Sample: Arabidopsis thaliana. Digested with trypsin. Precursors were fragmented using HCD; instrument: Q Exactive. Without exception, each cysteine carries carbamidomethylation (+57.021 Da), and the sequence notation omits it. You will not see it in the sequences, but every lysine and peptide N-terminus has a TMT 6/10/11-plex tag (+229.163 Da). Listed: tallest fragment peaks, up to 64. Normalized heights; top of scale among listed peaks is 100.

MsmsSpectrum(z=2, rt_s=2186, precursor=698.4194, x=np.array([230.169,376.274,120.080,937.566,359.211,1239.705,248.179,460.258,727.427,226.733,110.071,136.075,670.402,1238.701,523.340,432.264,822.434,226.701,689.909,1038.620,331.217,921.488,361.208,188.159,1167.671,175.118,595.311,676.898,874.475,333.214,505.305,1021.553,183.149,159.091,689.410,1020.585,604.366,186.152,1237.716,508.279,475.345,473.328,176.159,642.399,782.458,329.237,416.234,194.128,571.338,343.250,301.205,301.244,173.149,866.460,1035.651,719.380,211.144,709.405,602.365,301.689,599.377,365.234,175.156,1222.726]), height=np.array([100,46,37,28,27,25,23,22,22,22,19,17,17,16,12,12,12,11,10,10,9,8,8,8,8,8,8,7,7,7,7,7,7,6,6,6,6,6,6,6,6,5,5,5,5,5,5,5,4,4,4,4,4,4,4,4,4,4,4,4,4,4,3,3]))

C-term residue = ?
Lysine (K).

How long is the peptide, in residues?
Its length is 8 residues.

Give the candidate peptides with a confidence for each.
MFSLNVVK - 0.99

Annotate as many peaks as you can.
120.080,imm(F)
230.169,tag ion
333.214,a1+
361.208,b1+
376.274,y1+
475.345,y2+
508.279,b2+
595.311,b3+
689.410,parent-H2O++
689.909,parent-NH3++
822.434,b5+
921.488,b6+
1020.585,b7+
1035.651,y7+
Apparently also in the isolation window: ETPLGFFK, charge 2, m/z 698.91; its peaks: b2+ 460.258, y2+ 523.340, b4+ 670.402, b5+ 727.427, b6+ 874.475, y6+ 937.566, b7+ 1021.553, y7+ 1038.620